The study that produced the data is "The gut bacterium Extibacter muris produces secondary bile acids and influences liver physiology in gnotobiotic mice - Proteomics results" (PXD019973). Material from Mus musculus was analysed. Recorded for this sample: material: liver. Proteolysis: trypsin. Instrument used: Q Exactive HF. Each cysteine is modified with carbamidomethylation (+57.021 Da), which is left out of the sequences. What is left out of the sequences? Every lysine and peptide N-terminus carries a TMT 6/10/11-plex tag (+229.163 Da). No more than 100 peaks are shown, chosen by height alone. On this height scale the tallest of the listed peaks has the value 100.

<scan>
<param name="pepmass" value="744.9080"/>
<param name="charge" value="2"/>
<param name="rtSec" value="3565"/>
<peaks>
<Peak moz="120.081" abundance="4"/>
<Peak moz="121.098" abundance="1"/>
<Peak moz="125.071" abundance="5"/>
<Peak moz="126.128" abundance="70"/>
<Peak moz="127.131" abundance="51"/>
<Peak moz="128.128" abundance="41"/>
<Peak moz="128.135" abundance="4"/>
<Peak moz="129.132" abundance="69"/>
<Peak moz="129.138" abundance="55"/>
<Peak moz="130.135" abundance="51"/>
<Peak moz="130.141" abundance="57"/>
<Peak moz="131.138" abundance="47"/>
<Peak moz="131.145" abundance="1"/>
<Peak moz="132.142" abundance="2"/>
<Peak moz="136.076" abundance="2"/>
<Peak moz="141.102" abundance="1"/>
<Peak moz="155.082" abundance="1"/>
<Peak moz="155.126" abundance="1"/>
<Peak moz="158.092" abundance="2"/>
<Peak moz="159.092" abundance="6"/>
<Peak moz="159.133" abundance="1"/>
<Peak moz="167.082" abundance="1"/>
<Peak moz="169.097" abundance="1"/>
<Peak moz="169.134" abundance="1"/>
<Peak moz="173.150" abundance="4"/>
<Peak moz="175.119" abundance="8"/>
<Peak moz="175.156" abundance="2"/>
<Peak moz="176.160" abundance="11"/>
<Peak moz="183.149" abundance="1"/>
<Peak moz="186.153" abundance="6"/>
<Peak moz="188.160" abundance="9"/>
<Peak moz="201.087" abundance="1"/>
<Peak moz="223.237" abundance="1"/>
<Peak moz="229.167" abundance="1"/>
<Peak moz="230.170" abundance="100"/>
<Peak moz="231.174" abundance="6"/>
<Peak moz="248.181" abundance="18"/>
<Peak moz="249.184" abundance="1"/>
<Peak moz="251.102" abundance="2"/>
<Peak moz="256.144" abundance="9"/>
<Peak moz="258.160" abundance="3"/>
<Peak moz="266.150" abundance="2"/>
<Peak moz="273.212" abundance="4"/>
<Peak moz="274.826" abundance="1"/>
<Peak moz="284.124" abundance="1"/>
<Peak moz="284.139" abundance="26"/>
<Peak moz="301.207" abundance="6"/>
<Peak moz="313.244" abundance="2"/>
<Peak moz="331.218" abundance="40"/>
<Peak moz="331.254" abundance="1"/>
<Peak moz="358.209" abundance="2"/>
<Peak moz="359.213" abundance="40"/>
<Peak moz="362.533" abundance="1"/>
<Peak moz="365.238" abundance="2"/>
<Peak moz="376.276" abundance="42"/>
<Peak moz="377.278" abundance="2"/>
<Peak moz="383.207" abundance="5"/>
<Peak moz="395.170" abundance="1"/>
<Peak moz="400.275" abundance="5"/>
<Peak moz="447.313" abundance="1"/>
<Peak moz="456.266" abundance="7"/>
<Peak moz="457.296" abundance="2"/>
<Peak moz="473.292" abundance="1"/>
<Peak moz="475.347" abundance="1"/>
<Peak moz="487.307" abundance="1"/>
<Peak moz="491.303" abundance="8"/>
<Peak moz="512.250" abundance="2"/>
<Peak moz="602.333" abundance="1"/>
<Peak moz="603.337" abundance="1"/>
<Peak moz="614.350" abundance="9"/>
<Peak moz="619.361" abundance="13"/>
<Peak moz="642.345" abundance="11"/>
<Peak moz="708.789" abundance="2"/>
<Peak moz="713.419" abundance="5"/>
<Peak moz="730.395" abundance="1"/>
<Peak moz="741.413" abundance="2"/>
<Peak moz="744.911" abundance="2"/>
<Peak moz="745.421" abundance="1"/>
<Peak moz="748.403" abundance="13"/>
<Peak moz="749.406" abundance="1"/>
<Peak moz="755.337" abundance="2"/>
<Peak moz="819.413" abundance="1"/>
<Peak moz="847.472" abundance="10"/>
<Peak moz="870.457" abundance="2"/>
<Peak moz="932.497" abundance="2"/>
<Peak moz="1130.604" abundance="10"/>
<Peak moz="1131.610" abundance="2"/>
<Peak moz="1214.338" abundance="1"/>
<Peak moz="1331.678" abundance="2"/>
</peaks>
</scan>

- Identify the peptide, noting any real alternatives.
  EPWVEQDK (0.99)

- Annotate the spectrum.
  126.128 reporter, 127.131 reporter, 128.128 reporter, 128.135 reporter, 129.132 reporter, 129.138 reporter, 130.135 reporter, 130.141 reporter, 131.138 reporter, 131.145 reporter, 132.142 reporter 13C, 159.092 imm W, 230.170 whole tag, 231.174 whole tag 13C, 256.144 int. PW-CO, 284.139 int. PW, 331.218 a1, 359.213 b1, 376.276 y1, 377.278 y1 13C, 383.207 int. PWV, 456.266 b2, 473.292 y2-H2O, 491.303 y2, 512.250 int. PWVE, 602.333 y3-NH3, 614.350 a3, 619.361 y3, 642.345 b3, 713.419 a4, 730.395 y4-H2O, 741.413 b4, 744.911 precursor^2, 748.403 y4, 749.406 y4 13C, 755.337 int. PWVEQD, 847.472 y5, 870.457 b5, 1130.604 y7, 1131.610 y7 13C